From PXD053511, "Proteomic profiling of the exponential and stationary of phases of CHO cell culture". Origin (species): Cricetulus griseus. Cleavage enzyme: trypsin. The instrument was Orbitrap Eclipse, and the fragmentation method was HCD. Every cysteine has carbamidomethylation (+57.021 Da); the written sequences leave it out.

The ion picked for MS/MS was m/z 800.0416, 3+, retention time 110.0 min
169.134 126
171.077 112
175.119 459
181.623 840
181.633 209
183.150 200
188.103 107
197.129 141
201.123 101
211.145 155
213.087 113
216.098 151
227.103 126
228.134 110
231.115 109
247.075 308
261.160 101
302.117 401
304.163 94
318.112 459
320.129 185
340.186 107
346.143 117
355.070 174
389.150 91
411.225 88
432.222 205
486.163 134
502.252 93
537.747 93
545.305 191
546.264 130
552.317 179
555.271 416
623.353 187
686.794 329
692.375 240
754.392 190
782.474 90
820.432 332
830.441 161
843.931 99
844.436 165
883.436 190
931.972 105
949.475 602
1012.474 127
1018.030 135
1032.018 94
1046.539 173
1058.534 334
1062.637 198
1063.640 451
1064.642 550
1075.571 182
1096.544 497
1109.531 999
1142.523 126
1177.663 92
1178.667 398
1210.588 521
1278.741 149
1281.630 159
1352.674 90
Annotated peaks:
y1	175.119
y4	552.317
y5	623.353
y6	754.392
y7	883.436
y8	1012.474
y9	1109.531
b2	216.098
b10	1142.523
y9-H2O^2	546.264
a2	188.103
internal PIE	340.186
internal PIEA	411.225
Best match: NTPIEALCENFPEEMATYLR (0.99)
Mods: only the fixed ones | Molecular formula: C104H160N26O35S2 | Bonds covered: 9 of 19 | Precursor neutral mass: 2397.103 Da | Residues the ladder does not order: N1-T2, P3-N10, T17-L19